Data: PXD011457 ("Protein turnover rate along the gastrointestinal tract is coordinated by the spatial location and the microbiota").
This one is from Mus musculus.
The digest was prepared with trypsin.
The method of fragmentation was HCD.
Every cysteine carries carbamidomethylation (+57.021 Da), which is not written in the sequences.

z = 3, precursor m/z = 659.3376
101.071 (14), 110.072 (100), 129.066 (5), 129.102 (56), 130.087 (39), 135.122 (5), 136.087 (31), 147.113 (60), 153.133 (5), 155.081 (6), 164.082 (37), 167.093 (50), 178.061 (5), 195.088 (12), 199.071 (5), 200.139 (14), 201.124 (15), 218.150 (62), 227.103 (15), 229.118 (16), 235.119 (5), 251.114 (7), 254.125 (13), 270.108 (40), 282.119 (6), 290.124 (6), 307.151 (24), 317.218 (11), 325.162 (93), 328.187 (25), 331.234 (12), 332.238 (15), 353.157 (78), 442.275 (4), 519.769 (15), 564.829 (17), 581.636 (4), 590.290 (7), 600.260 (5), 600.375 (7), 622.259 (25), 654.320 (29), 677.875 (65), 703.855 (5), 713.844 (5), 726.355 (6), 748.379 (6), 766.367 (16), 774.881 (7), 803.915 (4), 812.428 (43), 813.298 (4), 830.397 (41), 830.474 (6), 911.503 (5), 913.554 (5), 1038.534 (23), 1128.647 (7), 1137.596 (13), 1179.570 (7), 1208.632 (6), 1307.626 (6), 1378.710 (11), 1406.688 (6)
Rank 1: ASGHPGDPESQQRLAQVAK
Probability correct: 0.90
Modifications: none
Formula: C82H134N28O29
Bond coverage: 8 of 18
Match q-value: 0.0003
Measured neutral mass: 1974.991 Da
Stretches of unproven order: A1-H4, P5-D7, P8-E9, S10-Q11, Q12-A15
Annotated peaks: 101.071 = imm(Q); 110.072 = imm(H); 129.102 = y1-H2O+; 130.087 = y1-NH3+; 147.113 = y1+; 155.081 = internal PG; 167.093 = internal GH-CO; 195.088 = internal GH; 200.139 = y2-H2O+; 201.124 = y2-NH3+; 218.150 = y2+; 227.103 = internal PE; 235.119 = internal HP; 270.108 = internal PGD; 282.119 = internal SGH; 317.218 = y3+; 325.162 = a4+; 353.157 = b4+; 564.829 = y10++; 622.259 = b7+; 677.875 = y12++; 726.355 = internal PESQQR; 766.367 = b15++; 803.915 = y15-NH3++; 812.428 = y15++; 830.397 = b16++; 913.554 = y8+; 1128.647 = y10+